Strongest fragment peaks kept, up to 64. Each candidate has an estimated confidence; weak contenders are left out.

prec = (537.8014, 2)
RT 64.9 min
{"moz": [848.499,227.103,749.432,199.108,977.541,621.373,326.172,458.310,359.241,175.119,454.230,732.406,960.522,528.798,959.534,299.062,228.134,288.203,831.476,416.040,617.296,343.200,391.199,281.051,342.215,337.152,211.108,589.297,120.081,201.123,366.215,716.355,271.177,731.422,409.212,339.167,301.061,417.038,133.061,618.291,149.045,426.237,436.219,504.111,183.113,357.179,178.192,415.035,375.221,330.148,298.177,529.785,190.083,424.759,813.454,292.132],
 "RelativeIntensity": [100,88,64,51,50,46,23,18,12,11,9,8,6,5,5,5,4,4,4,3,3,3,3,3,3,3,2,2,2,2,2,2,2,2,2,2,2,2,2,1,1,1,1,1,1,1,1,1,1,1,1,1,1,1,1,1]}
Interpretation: PEVQYVALR
Match confidence: almost certain, 99%
Calculated monoisotopic mass: 1073.5869 Da
Matched intensity: 92%
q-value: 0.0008
Protein match: AP-2 complex subunit beta (AP2B1, P63010)
Taxon: Homo sapiens
Marked peaks: {"y1 +R": 175.119, "y2 +L": 288.203, "y3 +A": 359.241, "y4 +V": 458.310, "y5 +Y": 621.373, "y6 +Q": 749.432, "y6(2+)": 375.221, "y7 +V": 848.499, "y7(2+)": 424.759, "y8 +E": 977.541, "b2 +PE": 227.103, "b3 +V": 326.172, "b4 +Q": 454.230, "b5 +Y": 617.296, "b6 +V": 716.355, "y2-NH3": 271.177, "y3-NH3": 342.215, "y6-NH3": 732.406, "y7-NH3": 831.476, "y8-H2O": 959.534, "y8-NH3": 960.522, "b4-H2O": 436.219, "a2": 199.108, "a3": 298.177, "a4": 426.237, "a5": 589.297, "precursor-H2O(2+)": 528.798, "int(VQ)": 228.134, "int(QY)": 292.132, "int(EVQ-H2O)": 339.167, "int(EVQ)": 357.179, "int(VQY)": 391.199}

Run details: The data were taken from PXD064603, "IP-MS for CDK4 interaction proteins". Species of origin: Homo sapiens. Experimental condition: strain: HEK-293T; material: cells; genotype: Flag empty vector; treatment: anti-Flag immunoprecipitation; time: 48 h after transfection; extract: Flag M2-agarose pull-down, SDS-PAGE. Proteins were proteolysed with trypsin. Which instrument and fragmentation? Orbitrap Fusion Lumos and HCD.